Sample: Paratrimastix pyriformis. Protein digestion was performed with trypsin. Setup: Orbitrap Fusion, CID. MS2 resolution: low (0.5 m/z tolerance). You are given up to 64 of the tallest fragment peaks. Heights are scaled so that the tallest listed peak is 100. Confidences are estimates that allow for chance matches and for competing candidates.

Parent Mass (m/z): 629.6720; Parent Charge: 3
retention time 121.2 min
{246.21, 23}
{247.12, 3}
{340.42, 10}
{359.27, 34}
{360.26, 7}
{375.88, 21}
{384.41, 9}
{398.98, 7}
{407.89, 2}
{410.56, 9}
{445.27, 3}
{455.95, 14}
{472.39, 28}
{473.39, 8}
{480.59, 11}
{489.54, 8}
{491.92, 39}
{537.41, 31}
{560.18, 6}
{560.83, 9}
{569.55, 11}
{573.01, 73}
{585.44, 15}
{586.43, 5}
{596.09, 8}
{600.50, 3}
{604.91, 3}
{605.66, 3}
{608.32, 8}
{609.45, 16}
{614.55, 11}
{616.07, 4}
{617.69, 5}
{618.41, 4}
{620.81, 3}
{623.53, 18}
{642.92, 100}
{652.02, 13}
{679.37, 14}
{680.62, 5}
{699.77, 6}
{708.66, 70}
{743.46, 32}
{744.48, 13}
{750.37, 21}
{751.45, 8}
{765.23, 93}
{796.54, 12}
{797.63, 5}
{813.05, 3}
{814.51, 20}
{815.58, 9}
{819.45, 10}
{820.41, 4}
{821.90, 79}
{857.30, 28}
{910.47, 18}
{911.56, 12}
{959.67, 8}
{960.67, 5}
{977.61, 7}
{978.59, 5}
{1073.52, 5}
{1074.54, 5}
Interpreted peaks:
m/z 246.21: y2+
m/z 340.42: b4++
m/z 359.27: y3+
m/z 360.26: y3+ M+1
m/z 375.88: b5++
m/z 407.89: y8++
m/z 445.27: b2+
m/z 455.95: b6++
m/z 472.39: y4+
m/z 473.39: y4+ M+1
m/z 489.54: y9++
m/z 537.41: b7++
m/z 569.55: y10++
m/z 573.01: b8++
m/z 585.44: y5+
m/z 586.43: y5+ M+1
m/z 596.09: y11-H2O++
m/z 604.91: y11++
m/z 608.32: b3+
m/z 614.55: b9-H2O++
m/z 623.53: b9++
m/z 642.92: b10-H2O++
m/z 652.02: b10++
m/z 679.37: b4+
m/z 708.66: b11++
m/z 743.46: y7+
m/z 744.48: y7+ M+1
m/z 750.37: b5+
m/z 751.45: b5+ M+1
m/z 765.23: b12++
m/z 796.54: y8-H2O+
m/z 797.63: y8-H2O+ M+1
m/z 814.51: y8+
m/z 815.58: y8+ M+1
m/z 821.90: b13++
m/z 857.30: b14++
m/z 910.47: b6+
m/z 911.56: b6+ M+1
m/z 977.61: y9+
m/z 978.59: y9+ M+1
m/z 1073.52: b7+
Leading candidate: [TMT6plex]-TNYAAC[Carbamidomethyl]YATGLLLAR
Probability: 99%
Lower-ranked matches: none close
Modifications: a TMT 6/10/11-plex tag on the N-terminus and carbamidomethylation on C6
Chemical formula: C81[13C]4H136N21[15N]O24S
Calculated monoisotopic mass: 1885.9923 Da
Precursor error: +1.0 ppm
Share of listed intensity explained: 84%
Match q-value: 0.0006
From protein: 60S ribosomal protein L5 (PAPYR_5505, A0ABQ8UHN3)
Location: 253-267
Observed mass: 1885.994 Da
Specificity: one end was not made by the enzyme
Order not shown by the fragments: T1-N2